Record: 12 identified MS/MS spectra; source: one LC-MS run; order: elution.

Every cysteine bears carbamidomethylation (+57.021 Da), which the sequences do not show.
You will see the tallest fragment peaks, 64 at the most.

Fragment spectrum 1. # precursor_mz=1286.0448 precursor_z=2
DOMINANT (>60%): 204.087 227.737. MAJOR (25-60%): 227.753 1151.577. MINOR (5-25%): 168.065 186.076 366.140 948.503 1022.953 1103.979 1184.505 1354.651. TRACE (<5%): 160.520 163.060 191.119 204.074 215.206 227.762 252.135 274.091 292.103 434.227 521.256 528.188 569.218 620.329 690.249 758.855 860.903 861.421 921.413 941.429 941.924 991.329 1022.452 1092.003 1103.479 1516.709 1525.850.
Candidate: ITNVSDATK carrying about 1623 Da of N-glycan of unsettled composition
Confidence in the match: 90%
Next best: none
Explained peaks: y(4) (434.23), y(5) (521.26), y(6) (620.33), oxonium HexNAc-2H2O (168.07), oxonium HexNAc-H2O (186.08), oxonium HexNAc (204.09), oxonium HexHexNAc (366.14), oxonium Hex2HexNAc (528.19), Y3++ (758.86), Y0 (948.50), Y1 (1151.58), Y2 (1354.65), Y3 (1516.71)

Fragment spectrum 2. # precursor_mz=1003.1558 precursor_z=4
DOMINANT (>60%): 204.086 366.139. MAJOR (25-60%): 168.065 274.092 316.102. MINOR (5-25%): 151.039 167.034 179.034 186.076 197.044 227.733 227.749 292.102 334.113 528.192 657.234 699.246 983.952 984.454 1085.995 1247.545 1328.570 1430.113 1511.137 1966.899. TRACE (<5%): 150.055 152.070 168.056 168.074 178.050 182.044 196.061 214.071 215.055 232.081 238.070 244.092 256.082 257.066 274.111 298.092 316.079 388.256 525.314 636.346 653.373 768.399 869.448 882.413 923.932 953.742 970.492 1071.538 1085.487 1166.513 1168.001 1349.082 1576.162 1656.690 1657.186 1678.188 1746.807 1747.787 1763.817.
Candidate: DAGYTN[+2245.7990]ATTTDQHGLAK
Confidence in the match: 90%
Next best: none
Formula: C159H253N29O90; Monoisotopic mass: 4008.6112 Da; Share of listed intensity explained: 66%; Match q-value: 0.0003
Explained peaks: y(4) (388.26), y(5) (525.31), y(6) (653.37), y(7) (768.40), y(8) (869.45), y(9) (970.49), y(10) (1071.54), b(3) (244.09), y(6)-NH3 (636.35), oxonium HexNAc-2H2O (168.07), oxonium HexNAc-H2O (186.08), oxonium HexNAc (204.09), oxonium NeuAc-H2O (274.09), oxonium NeuAc (292.10), oxonium HexHexNAc (366.14), oxonium Hex2HexNAc (528.19), oxonium HexHexNAcNeuAc (657.23), Y0++ (882.41), Y1++ (983.95), Y2++ (1085.49), Y3++ (1166.51), Y4++ (1247.55), Y5++ (1328.57), Y0 (1763.82), Y1 (1966.90), Y1++ isotope (984.45), Y2++ isotope (1086.00)

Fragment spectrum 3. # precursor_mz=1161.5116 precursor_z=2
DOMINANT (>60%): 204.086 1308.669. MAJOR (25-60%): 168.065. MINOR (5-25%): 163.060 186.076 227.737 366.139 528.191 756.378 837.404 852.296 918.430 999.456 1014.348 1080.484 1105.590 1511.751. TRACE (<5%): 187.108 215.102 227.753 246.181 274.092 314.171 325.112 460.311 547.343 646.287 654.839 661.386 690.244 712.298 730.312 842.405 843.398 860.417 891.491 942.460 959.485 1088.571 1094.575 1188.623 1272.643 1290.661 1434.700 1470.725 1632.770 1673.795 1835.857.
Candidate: VDVMN[+1216.4229]STLVK
Confidence in the match: 90%
Next best: none
Formula: C93H160N14O51S; Monoisotopic mass: 2321.0078 Da; Share of listed intensity explained: 80%; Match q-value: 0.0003
Explained peaks: y(2) (246.18), y(4) (460.31), y(5) (547.34), y(6) (661.39), y(8) (891.49), b(2) (215.10), b(3) (314.17), b(6) (646.29), b(8) (860.42), b(9) (959.49), b(7)-NH3 (730.31), b(8)-H2O (842.41), b(9)-NH3 (942.46), a(2) (187.11), oxonium HexNAc-2H2O (168.07), oxonium HexNAc-H2O (186.08), oxonium HexNAc (204.09), oxonium HexHexNAc (366.14), oxonium Hex2HexNAc (528.19), Y1++ (654.84), Y2++ (756.38), Y3++ (837.40), Y4++ (918.43), Y5++ (999.46), Y0 (1105.59), Y1 (1308.67), Y2 (1511.75), Y3 (1673.80), Y4 (1835.86)

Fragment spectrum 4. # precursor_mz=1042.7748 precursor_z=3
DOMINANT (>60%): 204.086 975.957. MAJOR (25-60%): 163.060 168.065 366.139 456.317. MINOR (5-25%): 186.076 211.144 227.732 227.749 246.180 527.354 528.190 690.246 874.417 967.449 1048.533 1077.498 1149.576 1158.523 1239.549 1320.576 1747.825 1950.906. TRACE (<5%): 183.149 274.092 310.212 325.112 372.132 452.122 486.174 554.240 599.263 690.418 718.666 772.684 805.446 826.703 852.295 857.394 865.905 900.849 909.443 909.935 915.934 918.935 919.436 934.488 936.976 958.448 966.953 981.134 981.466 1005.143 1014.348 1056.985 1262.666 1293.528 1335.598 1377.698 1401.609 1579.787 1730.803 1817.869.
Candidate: NPCNITNEDYAPLVK, glycosylated (about 1378 Da of glycan, composition uncertain)
Confidence in the match: 90%
Next best: none
Explained peaks: y(2) (246.18), y(4) (456.32), y(5) (527.35), y(6) (690.42), y(7) (805.45), y(8) (934.49), y(9) (1048.53), y(10) (1149.58), y(11) (1262.67), b(3) (372.13), b(4) (486.17), b(5) (599.26), oxonium HexNAc-2H2O (168.07), oxonium HexNAc-H2O (186.08), oxonium HexNAc (204.09), oxonium HexHexNAc (366.14), oxonium Hex2HexNAc (528.19), Y2+++ (718.67), Y3+++ (772.68), Y4+++ (826.70), Y0++ (874.42), Y1++ (975.96), Y2++ (1077.50), Y3++ (1158.52), Y4++ (1239.55), Y5++ (1320.58), Y0 (1747.83), Y1 (1950.91), internal PL-CO (183.15), internal PL (211.14), internal PLV (310.21)

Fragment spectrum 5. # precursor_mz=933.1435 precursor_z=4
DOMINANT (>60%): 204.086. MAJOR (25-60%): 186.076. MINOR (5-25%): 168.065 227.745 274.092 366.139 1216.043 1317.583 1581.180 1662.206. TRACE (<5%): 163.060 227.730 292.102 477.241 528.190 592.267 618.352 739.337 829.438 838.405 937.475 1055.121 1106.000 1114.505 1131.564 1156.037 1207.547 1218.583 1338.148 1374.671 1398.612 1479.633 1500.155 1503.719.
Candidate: AMNSSSFEGVSGHVVFDASGSR carrying about 1502 Da of N-glycan of unsettled composition
Confidence in the match: 90%
Next best: none
Explained peaks: y(5) (477.24), y(6) (592.27), y(7) (739.34), y(8) (838.41), y(9) (937.48), y(11) (1131.56), y(12) (1218.58), y(14) (1374.67), y(15) (1503.72), oxonium HexNAc-2H2O (168.07), oxonium HexNAc-H2O (186.08), oxonium HexNAc (204.09), oxonium HexHexNAc (366.14), oxonium Hex2HexNAc (528.19), Y0++ (1114.51), Y1++ (1216.04), Y2++ (1317.58), Y3++ (1398.61), Y4++ (1479.63)

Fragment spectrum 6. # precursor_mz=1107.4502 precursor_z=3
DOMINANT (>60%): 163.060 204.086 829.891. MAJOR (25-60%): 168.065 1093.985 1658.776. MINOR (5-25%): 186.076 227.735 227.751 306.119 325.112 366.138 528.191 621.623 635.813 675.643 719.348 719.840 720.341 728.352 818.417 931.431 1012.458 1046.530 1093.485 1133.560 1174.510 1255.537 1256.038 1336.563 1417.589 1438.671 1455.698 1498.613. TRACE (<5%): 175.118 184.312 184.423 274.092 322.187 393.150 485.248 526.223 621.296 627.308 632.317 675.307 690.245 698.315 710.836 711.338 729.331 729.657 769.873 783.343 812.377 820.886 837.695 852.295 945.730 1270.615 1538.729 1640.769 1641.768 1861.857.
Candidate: ANHSLDVSFYFR, glycosylated (about 1865 Da of glycan, composition uncertain)
Confidence in the match: 90%
Next best: none
Explained peaks: y(1) (175.12), y(2) (322.19), y(3) (485.25), y(4) (632.32), y(5) (719.35), y(6) (818.42), y(8) (1046.53), y(9) (1133.56), y(10) (1270.62), y(10)++ (635.81), b(3)-NH3 (306.12), b(4)-NH3 (393.15), oxonium HexNAc-2H2O (168.07), oxonium HexNAc-H2O (186.08), oxonium HexNAc (204.09), oxonium HexHexNAc (366.14), oxonium Hex2HexNAc (528.19), Y2+++ (621.30), Y3+++ (675.31), Y0++ (728.35), Y4+++ (729.33), Y5+++ (783.34), Y1++ (829.89), Y2++ (931.43), Y3++ (1012.46), Y4++ (1093.49), Y5++ (1174.51), Y0 (1455.70), Y1 (1658.78), Y2 (1861.86), Y3+++ isotope (675.64), Y4++ isotope (1093.99)

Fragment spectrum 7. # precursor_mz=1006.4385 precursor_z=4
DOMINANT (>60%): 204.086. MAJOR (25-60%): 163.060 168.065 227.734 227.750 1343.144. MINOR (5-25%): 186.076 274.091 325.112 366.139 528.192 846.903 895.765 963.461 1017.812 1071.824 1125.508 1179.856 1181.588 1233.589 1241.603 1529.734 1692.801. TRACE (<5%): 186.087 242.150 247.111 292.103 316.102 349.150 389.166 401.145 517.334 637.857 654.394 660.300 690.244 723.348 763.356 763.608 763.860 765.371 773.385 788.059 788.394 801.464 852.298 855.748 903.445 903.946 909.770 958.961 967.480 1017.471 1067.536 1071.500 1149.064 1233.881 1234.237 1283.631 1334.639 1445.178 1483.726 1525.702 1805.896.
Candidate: ANYSLQIYPDESHYFHSVALK carrying about 1541 Da of N-glycan of unsettled composition
Confidence in the match: 90%
Next best: none
Explained peaks: y(5) (517.33), y(6) (654.39), y(7) (801.46), y(13) (1529.73), y(13)++ (765.37), y(14) (1692.80), y(14)++ (846.90), y(15) (1805.90), y(15)++ (903.45), y(16)++ (967.48), y(18)++ (1067.54), y(19)++ (1149.06), b(2) (186.09), b(3) (349.15), y(16)-NH3++ (958.96), b(6)-NH3 (660.30), b(7)-NH3 (773.39), oxonium HexNAc-2H2O (168.07), oxonium HexNAc-H2O (186.08), oxonium HexNAc (204.09), oxonium HexHexNAc (366.14), oxonium Hex2HexNAc (528.19), Y3++++ (763.36), Y1+++ (895.77), Y2+++ (963.46), Y3+++ (1017.47), Y4+++ (1071.50), Y5+++ (1125.51), Y0++ (1241.60), Y1++ (1343.14), Y3++ (1525.70), internal LQ (242.15), Y3++++ isotope (763.61), Y3++++ 2nd isotope (763.86), y(15)++ isotope (903.95), Y3+++ isotope (1017.81)

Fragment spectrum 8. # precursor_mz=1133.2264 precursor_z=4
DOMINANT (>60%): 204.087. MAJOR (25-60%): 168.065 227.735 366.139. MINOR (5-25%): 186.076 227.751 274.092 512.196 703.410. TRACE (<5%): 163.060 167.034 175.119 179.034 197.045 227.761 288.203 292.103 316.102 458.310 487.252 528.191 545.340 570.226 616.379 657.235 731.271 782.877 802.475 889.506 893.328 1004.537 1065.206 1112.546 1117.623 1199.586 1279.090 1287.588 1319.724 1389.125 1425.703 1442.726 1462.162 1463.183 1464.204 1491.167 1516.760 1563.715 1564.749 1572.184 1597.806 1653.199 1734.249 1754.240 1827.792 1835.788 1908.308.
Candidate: DEDGGTYTCAANTTLDSVSASAVLR, glycosylated (about 1956 Da of glycan, composition uncertain)
Confidence in the match: 90%
Next best: none
Explained peaks: y(1) (175.12), y(2) (288.20), y(4) (458.31), y(5) (545.34), y(6) (616.38), y(7) (703.41), y(8) (802.48), y(9) (889.51), y(10) (1004.54), y(11) (1117.62), y(13) (1319.72), oxonium HexNAc-2H2O (168.07), oxonium HexNAc-H2O (186.08), oxonium HexNAc (204.09), oxonium HexHexNAc (366.14), oxonium HexHexNAcFuc (512.20), oxonium Hex2HexNAc (528.19), Y0++ (1287.59), Y1++ (1389.13), Y1+Fuc++ (1462.16)

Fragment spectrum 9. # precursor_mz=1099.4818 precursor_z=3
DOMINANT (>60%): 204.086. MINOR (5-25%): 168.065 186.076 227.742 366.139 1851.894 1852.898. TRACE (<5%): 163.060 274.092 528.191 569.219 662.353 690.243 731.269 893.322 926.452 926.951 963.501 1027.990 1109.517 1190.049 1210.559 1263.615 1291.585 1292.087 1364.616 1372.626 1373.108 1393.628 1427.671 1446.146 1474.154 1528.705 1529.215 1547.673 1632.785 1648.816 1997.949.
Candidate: IN[+1647.6132]GTWNGMIGEVVMK
Confidence in the match: 90%
Next best: none
Formula: C136H222N24O65S2; Monoisotopic mass: 3295.4245 Da; Share of listed intensity explained: 77%; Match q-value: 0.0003
Explained peaks: y(6) (662.35), y(9) (963.50), y(11) (1263.62), oxonium HexNAc-2H2O (168.07), oxonium HexNAc-H2O (186.08), oxonium HexNAc (204.09), oxonium HexHexNAc (366.14), oxonium Hex2HexNAc (528.19), Y1++ (926.45), Y2++ (1027.99), Y4++ (1190.05), Y0 (1648.82), Y1 (1851.89), Y1+Fuc (1997.95), Y1++ isotope (926.95), Y1 isotope (1852.90)

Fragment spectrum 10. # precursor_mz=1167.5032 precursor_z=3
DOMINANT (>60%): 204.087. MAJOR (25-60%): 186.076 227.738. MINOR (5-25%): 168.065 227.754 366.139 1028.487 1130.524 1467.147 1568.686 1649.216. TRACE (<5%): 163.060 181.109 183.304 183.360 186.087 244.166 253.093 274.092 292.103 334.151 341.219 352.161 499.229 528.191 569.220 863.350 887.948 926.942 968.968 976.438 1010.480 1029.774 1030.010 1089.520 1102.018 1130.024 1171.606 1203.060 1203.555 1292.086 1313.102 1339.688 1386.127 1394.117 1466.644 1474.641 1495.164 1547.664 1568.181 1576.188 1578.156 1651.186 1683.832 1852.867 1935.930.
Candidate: HDVFCGFLLCTNLTR carrying about 1648 Da of N-glycan of unsettled composition
Confidence in the match: 90%
Next best: none
Explained peaks: b(2) (253.09), b(3) (352.16), b(4) (499.23), b(7) (863.35), b(8) (976.44), b(9) (1089.52), b(3)-H2O (334.15), oxonium HexNAc-2H2O (168.07), oxonium HexNAc-H2O (186.08), oxonium HexNAc (204.09), oxonium HexHexNAc (366.14), oxonium Hex2HexNAc (528.19), Y0++ (926.94), Y1++ (1028.49), Y2++ (1130.02), Y2+Fuc++ (1203.06), Y4++ (1292.09), Y0 (1852.87), Y2++ isotope (1130.52), Y2+Fuc++ isotope (1203.56)

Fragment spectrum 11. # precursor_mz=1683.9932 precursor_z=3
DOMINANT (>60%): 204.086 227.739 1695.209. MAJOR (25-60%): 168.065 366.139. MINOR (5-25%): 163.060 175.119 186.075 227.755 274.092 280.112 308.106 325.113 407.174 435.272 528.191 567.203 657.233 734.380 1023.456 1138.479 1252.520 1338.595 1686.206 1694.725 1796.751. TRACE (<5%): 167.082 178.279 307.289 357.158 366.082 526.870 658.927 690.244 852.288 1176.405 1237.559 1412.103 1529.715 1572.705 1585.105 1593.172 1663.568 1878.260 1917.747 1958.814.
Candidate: CFVCPVEYNN[+1864.6342]DTNSFTVDCEPSDLFR
Confidence in the match: 90%
Next best: none
Formula: C206H313N37O103S3; Monoisotopic mass: 5048.9554 Da; Share of listed intensity explained: 52%; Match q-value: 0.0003
Explained peaks: y(1) (175.12), y(3) (435.27), y(6) (734.38), y(8) (1023.46), y(9) (1138.48), y(10) (1237.56), y(11) (1338.60), y(13) (1572.71), b(2) (308.11), b(3) (407.17), b(4) (567.20), y(21)-H2O++ (1252.52), a(2) (280.11), oxonium HexNAc-2H2O (168.07), oxonium HexNAc-H2O (186.08), oxonium HexNAc (204.09), oxonium HexHexNAc (366.14), oxonium Hex2HexNAc (528.19), Y0++ (1593.17), Y1++ (1694.73), internal VCP (357.16)

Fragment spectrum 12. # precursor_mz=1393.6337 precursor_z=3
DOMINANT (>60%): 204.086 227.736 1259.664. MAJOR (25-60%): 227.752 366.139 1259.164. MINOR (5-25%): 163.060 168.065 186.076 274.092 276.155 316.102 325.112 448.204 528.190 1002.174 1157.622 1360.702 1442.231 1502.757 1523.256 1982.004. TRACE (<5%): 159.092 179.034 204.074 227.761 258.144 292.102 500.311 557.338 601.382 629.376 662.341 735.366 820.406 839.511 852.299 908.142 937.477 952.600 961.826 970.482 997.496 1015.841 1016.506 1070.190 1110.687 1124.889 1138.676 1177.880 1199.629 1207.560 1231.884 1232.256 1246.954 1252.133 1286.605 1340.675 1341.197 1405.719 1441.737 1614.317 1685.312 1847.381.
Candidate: RPYIVPILWLNETGTIGDEK with an N-glycan of about 1865 Da, composition not settled
Confidence in the match: 90%
Next best: none
Explained peaks: y(2) (276.16), y(4) (448.20), y(6) (662.34), y(8) (820.41), b(5) (629.38), b(7) (839.51), b(8) (952.60), b(9) (1138.68), y(2)-H2O (258.14), a(5) (601.38), a(9) (1110.69), oxonium HexNAc-2H2O (168.07), oxonium HexNAc-H2O (186.08), oxonium HexNAc (204.09), oxonium HexHexNAc (366.14), oxonium Hex2HexNAc (528.19), Y0++ (1157.62), Y1++ (1259.16), Y2++ (1360.70), Y3++ (1441.74), Imm-W (159.09), Y1++ isotope (1259.66), Y3++ isotope (1442.23)

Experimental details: Enzymatic digestion was performed using trypsin. The fragmentation method was HCD.